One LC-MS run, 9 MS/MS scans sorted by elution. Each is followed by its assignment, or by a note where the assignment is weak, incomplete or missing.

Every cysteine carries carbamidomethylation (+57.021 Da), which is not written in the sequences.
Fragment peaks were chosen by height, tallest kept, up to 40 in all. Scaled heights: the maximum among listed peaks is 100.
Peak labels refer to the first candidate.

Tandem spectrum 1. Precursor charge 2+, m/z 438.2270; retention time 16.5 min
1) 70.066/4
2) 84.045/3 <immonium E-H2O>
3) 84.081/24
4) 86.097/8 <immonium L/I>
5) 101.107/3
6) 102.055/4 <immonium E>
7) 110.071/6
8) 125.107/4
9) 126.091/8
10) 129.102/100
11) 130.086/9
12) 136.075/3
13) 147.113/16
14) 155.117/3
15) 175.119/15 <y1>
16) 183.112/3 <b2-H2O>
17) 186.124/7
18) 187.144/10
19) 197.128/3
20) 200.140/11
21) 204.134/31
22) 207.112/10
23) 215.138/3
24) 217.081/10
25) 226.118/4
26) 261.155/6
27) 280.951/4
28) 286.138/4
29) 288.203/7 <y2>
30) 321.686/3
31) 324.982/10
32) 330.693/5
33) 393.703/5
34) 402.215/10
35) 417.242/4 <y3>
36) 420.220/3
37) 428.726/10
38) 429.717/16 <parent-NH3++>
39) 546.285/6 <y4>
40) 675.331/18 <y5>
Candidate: LSEEEIR, 0.35; or K(ac)DISENK, 0.15; or (ac)-KDISENK, 0.10

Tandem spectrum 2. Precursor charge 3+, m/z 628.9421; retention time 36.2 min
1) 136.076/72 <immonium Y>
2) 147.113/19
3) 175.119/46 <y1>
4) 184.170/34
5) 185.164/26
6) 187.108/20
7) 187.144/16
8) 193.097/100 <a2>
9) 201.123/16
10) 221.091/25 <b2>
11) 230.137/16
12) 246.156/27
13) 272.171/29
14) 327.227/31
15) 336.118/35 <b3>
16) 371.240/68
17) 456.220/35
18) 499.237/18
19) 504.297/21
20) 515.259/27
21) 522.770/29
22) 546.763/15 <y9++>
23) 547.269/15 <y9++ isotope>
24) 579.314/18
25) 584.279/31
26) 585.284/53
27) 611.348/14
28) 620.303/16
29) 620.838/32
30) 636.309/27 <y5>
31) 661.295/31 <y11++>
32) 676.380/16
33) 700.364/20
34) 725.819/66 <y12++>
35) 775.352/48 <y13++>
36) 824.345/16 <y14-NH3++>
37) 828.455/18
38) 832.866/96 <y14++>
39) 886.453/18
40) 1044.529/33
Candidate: GYDVENDRQGDAEFNR, 0.90

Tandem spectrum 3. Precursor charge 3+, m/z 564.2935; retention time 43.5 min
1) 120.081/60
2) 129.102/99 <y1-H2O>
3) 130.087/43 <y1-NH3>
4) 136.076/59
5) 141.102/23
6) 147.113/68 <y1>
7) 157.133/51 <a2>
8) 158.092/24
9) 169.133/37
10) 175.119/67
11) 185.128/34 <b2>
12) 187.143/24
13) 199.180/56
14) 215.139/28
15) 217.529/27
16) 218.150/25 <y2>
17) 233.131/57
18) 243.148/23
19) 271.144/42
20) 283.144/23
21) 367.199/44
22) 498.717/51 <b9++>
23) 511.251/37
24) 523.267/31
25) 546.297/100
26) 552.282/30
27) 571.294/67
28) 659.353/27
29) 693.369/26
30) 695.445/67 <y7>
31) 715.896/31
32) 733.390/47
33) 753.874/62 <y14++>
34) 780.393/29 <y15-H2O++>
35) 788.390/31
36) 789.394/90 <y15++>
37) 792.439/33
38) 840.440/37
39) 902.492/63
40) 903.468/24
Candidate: IASTLKDNDPPIAVAK, carrying a calcium ion in place of two protons (+37.947 Da) at an undetermined site, 0.40

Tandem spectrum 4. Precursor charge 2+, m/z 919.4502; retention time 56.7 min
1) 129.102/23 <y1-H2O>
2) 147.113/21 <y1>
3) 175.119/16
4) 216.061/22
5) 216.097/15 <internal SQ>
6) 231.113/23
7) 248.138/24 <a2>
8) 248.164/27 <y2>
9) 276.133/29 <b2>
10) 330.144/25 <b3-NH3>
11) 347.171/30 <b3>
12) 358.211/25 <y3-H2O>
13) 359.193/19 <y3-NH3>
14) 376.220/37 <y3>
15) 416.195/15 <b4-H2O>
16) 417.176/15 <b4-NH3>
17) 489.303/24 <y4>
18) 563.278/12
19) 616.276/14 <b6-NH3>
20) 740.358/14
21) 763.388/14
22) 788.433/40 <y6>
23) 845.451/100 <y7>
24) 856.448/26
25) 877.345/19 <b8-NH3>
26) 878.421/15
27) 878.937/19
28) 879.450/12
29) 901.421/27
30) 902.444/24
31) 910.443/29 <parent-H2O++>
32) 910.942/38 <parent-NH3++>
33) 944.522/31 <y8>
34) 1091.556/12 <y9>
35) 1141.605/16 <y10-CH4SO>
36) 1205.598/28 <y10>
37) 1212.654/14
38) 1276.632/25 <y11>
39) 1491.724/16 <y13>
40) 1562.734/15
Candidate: QFASQANM(ox)VGPW(ox)IQTK, 0.65; or QFASQANM(ox)VGP(ox)WIQTK, 0.10
Positional isomers that this scan does not fully resolve.

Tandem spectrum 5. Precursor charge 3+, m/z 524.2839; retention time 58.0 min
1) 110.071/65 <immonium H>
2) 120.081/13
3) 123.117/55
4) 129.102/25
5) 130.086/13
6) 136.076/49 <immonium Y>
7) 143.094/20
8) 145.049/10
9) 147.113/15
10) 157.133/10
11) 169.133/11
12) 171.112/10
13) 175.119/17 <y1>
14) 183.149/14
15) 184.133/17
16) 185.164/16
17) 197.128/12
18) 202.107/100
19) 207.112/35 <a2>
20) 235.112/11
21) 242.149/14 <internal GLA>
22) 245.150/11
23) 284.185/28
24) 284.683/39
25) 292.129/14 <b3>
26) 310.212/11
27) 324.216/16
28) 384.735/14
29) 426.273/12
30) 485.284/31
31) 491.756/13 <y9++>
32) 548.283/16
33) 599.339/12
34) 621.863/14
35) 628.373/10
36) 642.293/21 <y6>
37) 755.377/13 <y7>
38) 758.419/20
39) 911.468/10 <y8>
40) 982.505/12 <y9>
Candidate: AYGLALAK(fo)LGHASDR, 0.75

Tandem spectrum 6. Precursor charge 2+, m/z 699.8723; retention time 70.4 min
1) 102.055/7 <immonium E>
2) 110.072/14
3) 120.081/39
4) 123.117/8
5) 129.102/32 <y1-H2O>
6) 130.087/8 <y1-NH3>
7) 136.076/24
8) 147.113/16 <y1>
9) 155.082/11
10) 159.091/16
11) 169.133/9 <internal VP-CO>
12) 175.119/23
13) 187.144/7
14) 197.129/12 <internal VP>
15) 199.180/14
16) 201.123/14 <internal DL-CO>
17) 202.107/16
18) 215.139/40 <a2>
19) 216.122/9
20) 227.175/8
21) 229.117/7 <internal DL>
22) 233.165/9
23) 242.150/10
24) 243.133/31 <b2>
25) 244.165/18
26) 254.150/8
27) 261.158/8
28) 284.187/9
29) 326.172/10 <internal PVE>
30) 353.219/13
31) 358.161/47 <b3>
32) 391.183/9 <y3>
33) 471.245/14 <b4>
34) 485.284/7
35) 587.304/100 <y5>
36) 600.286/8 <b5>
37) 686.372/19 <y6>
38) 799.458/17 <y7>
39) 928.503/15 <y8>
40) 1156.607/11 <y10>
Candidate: IEDLELVPVES(fo)K, 0.90

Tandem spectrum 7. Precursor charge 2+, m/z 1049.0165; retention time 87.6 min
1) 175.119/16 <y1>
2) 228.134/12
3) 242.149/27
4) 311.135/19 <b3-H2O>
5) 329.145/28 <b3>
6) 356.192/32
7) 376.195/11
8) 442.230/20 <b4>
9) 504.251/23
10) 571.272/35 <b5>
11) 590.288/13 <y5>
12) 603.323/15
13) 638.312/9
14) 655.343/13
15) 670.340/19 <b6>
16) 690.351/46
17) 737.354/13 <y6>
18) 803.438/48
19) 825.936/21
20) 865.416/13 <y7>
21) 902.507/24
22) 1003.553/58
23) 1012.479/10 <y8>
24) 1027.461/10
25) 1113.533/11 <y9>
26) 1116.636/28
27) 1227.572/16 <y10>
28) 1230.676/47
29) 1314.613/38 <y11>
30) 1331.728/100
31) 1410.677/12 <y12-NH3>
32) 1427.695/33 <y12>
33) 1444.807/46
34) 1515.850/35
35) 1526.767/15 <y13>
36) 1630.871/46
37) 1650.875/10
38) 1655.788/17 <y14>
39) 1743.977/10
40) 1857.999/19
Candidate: (ac)-ATNIEVLSNTFQFTNEAR, 0.80

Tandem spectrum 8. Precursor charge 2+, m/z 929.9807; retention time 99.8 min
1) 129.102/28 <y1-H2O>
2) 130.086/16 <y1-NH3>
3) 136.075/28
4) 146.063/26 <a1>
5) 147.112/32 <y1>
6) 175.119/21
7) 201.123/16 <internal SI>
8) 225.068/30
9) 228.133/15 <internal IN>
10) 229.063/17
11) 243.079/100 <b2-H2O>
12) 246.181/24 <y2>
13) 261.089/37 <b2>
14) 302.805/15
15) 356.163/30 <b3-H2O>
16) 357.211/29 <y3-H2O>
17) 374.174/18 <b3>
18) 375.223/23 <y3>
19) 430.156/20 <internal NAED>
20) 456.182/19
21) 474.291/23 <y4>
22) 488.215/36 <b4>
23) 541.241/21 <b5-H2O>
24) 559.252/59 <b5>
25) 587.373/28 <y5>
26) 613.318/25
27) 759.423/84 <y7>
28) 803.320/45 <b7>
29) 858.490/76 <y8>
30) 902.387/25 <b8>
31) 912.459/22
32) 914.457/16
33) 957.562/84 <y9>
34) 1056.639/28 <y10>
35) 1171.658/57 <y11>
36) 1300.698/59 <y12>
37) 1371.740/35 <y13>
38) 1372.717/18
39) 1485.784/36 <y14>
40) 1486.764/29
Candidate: (+26)-M(ox)SINAEDVVVGDLVEVK, 0.80

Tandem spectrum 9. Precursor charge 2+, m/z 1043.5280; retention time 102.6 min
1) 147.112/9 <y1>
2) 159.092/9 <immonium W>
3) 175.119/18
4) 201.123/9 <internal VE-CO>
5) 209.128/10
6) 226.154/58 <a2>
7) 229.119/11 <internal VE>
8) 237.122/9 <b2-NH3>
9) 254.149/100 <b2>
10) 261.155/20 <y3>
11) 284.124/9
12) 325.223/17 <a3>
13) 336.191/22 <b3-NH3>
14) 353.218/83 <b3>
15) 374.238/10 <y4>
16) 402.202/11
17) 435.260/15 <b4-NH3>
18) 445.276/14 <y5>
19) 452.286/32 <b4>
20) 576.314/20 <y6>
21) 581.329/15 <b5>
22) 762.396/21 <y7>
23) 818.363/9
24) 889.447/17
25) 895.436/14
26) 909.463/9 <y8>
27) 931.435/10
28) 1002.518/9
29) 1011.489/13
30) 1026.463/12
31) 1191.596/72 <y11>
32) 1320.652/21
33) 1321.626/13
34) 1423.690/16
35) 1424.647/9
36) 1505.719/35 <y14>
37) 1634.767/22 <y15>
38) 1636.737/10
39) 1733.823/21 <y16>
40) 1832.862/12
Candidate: (+26)-QVVVEGQEPANFWMALGGK, 0.75

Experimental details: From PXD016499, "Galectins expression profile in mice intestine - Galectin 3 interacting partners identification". Derived from Mus musculus. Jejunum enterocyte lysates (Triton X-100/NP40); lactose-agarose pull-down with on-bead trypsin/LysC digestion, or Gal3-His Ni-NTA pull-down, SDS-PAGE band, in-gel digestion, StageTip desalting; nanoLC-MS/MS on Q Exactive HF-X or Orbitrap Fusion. Proteins were cut into peptides with trypsin. Fragmentation: HCD.